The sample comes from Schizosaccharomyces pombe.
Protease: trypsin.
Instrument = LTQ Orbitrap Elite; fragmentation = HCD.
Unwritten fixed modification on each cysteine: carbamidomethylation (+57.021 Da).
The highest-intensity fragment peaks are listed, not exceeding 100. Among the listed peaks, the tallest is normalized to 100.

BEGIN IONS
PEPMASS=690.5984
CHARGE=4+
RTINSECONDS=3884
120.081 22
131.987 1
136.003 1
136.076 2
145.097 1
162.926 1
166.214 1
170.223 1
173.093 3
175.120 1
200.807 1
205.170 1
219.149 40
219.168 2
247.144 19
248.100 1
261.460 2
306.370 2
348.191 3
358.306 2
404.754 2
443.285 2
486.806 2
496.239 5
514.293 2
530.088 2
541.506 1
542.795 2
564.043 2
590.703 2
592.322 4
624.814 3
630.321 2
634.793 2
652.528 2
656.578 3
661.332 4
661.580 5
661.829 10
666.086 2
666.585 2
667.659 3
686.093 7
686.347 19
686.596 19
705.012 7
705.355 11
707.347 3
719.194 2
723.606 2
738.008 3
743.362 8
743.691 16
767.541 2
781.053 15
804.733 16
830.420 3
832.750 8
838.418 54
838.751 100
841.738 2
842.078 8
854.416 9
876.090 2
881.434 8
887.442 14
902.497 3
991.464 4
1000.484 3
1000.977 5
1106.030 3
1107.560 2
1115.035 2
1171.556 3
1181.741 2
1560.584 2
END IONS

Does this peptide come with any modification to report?
No, none to report.

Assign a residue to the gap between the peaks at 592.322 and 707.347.
A difference of 115.025 is observed; it matches aspartate (D), residue mass 115.027.

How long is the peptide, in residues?
23 residues in total.

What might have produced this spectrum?
VFTALDIPRPYAFNYHFDNGVFR
ID confidence: firm, 99%

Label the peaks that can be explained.
immonium F 120.081
immonium Y 136.076
int TA-CO 145.097
int TA 173.093
y1 175.120
a2 219.149
b2 247.144
b3 348.191
y8^2+ 496.239
b5-H2O 514.293
y5 592.322
y10^2+ 634.793
precursor-H2O^4+ 686.093
precursor-NH3^4+ 686.347
precursor-NH3^4+ 13C 686.596
y17^3+ 705.012
y6 707.347
y18^3+ 743.362
y18^3+ 13C 743.691
y19^3+ 781.053
y20^3+ 804.733
y21^3+ 838.418
y21^3+ 13C 838.751
y7 854.416
y22^3+ 887.442
y8 991.464
y16^2+ 1000.484
y16^2+ 13C 1000.977
y18-NH3^2+ 1106.030

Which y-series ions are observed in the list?
y1, y5, y6, y7, y8, y10, y16, y17, y18, y19, y20, y21 and y22.

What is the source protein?
RNA-binding post-transcriptional regulator cip2 (cip2, Q09868), residues 251 to 273.